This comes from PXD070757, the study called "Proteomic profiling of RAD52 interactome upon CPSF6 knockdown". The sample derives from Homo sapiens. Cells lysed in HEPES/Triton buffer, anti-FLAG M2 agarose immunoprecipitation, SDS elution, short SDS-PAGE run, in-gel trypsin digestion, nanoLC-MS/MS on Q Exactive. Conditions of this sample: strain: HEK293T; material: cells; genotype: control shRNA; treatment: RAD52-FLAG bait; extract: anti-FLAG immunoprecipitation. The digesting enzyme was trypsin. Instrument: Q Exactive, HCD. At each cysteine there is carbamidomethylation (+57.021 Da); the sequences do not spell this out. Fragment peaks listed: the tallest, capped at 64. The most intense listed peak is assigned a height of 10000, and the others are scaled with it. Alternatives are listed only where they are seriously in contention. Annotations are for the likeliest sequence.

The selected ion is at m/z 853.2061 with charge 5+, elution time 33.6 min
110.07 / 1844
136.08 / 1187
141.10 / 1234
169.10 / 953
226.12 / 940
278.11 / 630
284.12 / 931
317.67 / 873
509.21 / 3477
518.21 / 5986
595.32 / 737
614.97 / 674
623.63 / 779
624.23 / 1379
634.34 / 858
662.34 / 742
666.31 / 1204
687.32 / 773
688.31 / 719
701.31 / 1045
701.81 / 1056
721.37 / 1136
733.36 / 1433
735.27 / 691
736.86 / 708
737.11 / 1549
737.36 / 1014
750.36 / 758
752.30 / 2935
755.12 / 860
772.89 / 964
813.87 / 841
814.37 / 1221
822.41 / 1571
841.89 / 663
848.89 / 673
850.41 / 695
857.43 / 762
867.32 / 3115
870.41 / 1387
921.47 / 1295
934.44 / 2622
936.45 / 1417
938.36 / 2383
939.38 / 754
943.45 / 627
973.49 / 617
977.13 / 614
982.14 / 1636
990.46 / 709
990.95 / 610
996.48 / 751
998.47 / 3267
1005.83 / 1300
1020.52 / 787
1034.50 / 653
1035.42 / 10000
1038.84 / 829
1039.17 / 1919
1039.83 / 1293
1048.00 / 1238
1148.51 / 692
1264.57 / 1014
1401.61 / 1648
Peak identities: 509.21 y4 | 624.23 y5 | 752.30 y6 | 867.32 y7 | 938.36 y8 | 1035.42 y9 | 518.21 y9++ | 1148.51 y10 | 990.46 y18++ | 278.11 b2 | 1264.57 b11 | 1401.61 b12 | 701.31 b12++ | 813.87 b14++ | 870.41 b15++ | 934.44 b16++ | 998.47 b17++ | 1048.00 b18++ | 936.45 b25+++ | 982.14 b26+++ | 1005.83 b27+++ | 1038.84 b28+++ | 735.27 y6-NH3 | 141.10 internal PA-CO | 169.10 internal PA | 226.12 internal PQ | 284.12 internal PAD | 595.32 internal PQLQQ | 662.34 internal PSRPSH | 110.07 imm(H) | 136.08 imm(Y) | 701.81 b12++ isotope | 814.37 b14++ isotope | 1039.17 b28+++ isotope
Putative peptide: YNSCRPNMALGHPQLQQVTSPSRPSHAVIPADQDCSSR (very strong, 99%)
Molecular formula: C176H281N59O59S3 | Calculated mass: 4260.9964 Da | Precursor error: -0.5 ppm | Explained intensity: 70% | Source protein: DNA repair protein RAD52 homolog (RAD52, P43351) | Location: 205-242 | Organism: Homo sapiens